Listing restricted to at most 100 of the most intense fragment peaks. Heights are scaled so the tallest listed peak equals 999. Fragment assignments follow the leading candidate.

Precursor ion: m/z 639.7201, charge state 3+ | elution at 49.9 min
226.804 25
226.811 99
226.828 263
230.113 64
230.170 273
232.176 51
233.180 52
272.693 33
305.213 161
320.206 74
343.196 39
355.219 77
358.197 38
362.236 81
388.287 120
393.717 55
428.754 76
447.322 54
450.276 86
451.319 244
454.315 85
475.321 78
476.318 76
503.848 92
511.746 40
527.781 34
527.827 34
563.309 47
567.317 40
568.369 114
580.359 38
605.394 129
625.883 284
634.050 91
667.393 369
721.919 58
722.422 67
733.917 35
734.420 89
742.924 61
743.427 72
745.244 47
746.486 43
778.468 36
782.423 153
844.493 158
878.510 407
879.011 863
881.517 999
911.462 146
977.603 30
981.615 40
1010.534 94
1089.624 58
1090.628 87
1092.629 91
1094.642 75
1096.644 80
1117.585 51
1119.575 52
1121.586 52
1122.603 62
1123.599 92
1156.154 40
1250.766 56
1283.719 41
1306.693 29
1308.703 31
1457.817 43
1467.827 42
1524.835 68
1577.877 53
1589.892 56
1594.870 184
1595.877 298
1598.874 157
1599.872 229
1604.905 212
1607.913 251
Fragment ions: 451.319: y_1 | 580.359: y_2 | 667.393: y_3 | 782.423: y_4 | 911.462: y_5 | 1010.534: y_6 | 721.919: y_7(2+) | 778.468: y_8(2+) | 362.236: b_1 | 475.321: b_2 | 454.315: b_3(2+) | 503.848: b_4(2+) | 568.369: b_5(2+) | 1250.766: b_6 | 625.883: b_6(2+) | 733.917: b_8(2+) | 447.322: a_2 | 634.050: precursor-NH3(3+) | 305.213: intact tag | 722.422: y_7(2+) 13C
Match: [+304.2071]-GLK[+304.2071]VEDSEK[+304.2071] (0.99)
PTMs: a TMTpro tag on the N-terminus, a TMTpro tag on K3 and a TMTpro tag on K9 | Formula: C66[13C]21H148N14[15N]6O26 | Monoisotopic mass: 1916.1400 Da | Mass error: -0.8 ppm | Matched intensity: 25% | Organism: Bdellovibrio bacteriovorus | Order not shown by the fragments: none

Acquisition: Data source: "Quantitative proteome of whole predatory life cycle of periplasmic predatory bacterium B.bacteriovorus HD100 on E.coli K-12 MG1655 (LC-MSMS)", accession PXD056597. The origin of the sample is Bdellovibrio bacteriovorus HD100. Recorded for this sample: strain: HD100 and K-12 MG1655; material: cell pellet; genotype: wild type; medium: Ca/HEPES buffer. Digestion protease: trypsin. The experiment used Orbitrap Fusion Lumos as its mass spectrometer.